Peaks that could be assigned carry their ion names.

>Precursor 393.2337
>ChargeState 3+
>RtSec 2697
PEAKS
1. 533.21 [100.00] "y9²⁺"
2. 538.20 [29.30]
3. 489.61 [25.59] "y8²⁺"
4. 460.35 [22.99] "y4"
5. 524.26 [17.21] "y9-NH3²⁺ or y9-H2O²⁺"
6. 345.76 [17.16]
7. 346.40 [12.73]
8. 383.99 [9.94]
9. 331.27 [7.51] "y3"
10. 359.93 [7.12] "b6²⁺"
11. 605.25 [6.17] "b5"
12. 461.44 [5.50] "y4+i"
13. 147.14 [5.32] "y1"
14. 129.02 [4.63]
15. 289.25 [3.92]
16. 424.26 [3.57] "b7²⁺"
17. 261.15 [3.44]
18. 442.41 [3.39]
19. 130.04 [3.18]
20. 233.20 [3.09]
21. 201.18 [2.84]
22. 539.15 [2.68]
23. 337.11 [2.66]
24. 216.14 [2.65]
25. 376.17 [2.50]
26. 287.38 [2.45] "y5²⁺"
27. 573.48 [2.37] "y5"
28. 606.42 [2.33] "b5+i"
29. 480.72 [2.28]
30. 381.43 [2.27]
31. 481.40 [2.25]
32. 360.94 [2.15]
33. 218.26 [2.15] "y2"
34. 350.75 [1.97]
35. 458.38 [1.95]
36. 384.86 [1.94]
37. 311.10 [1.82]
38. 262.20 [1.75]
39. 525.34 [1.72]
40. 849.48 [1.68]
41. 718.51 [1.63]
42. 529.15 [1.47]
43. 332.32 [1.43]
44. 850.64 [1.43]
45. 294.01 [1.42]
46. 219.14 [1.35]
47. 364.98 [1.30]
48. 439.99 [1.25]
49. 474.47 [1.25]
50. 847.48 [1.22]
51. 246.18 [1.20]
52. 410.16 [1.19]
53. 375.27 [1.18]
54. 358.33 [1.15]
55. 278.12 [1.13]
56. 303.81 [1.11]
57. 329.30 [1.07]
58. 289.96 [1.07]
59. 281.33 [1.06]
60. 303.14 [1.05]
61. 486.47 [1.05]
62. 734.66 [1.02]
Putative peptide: LSKEFLELAK (99%)
Molecular formula: C55H92N12O16 | Theoretical neutral mass: 1176.6754 Da | Error: +3.3 ppm | Share of listed intensity explained: 58% | Bonds covered: 7 of 9 | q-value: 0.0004 | Neutral mass: 1176.679 Da | Order not fixed by the main ion series: K3-F5

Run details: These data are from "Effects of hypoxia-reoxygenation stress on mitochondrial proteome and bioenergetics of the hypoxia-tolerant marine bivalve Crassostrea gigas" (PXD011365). The sample is from Magallana gigas. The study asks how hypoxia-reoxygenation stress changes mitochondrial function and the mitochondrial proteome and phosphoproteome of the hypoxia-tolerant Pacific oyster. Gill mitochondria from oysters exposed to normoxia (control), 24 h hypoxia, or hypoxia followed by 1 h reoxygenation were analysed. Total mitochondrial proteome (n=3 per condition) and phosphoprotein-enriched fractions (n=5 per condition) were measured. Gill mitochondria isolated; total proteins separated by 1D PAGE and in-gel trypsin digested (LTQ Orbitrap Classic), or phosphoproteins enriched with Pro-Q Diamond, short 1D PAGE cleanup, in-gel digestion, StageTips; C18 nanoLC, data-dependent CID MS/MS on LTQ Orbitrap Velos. Sample conditions: material: gill mitochondria. Enzyme: trypsin. Fragmentation used: CID. Low-resolution MS/MS; allow 0.5 m/z on fragment masses.